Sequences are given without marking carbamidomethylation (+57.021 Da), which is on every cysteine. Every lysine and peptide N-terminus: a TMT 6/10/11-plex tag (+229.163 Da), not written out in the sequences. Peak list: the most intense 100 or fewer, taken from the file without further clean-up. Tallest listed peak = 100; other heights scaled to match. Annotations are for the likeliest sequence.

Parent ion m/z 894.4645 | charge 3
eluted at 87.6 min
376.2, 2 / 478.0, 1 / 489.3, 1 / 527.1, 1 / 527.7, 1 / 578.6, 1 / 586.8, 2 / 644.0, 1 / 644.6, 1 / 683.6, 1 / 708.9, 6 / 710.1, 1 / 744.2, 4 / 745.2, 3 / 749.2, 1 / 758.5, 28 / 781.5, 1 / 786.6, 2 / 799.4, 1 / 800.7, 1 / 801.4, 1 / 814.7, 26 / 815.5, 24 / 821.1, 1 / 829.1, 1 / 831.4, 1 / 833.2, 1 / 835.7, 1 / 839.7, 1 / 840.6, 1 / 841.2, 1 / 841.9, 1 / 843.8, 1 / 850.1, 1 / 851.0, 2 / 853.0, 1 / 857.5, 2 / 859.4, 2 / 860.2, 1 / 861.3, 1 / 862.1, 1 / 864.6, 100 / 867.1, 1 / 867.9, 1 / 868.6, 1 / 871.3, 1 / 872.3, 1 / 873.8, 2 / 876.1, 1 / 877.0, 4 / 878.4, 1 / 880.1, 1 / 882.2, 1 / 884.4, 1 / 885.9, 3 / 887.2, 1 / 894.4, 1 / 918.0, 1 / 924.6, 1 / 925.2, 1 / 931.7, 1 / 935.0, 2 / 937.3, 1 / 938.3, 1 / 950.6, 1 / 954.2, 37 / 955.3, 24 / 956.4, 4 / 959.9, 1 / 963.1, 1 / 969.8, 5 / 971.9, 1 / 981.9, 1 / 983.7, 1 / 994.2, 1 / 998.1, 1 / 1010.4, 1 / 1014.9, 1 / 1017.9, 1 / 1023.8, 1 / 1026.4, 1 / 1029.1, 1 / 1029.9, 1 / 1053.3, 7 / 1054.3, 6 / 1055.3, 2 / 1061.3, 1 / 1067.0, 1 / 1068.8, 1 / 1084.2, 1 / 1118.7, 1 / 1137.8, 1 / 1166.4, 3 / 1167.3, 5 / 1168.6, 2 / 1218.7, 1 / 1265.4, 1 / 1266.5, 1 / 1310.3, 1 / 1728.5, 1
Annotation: 864.6 b13²⁺ | 954.2 y8 | 758.5 b11²⁺ | 814.7 b12²⁺ | 955.3 y8 13C | 1053.3 y9 | 708.9 b10²⁺ | 1054.3 y9 13C | 1166.4 y10 | 586.8 b8²⁺
Match: TFHEEEGIDEVIVPLPTWNAR
Conf.: 99%
Modified residues: only the fixed ones | Calculated mass: 2680.3700 Da | Error: +0.6 ppm | Explained intensity: 66% | Cleavages seen: 5 of 20 | Order not fixed by the main ion series: T1-I8, D9-E10, P14-R21

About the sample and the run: The sample was sourced from Mus musculus. The digesting enzyme was trypsin. Fragmentation method: CID. Expect fragment mass errors of up to 0.5 m/z.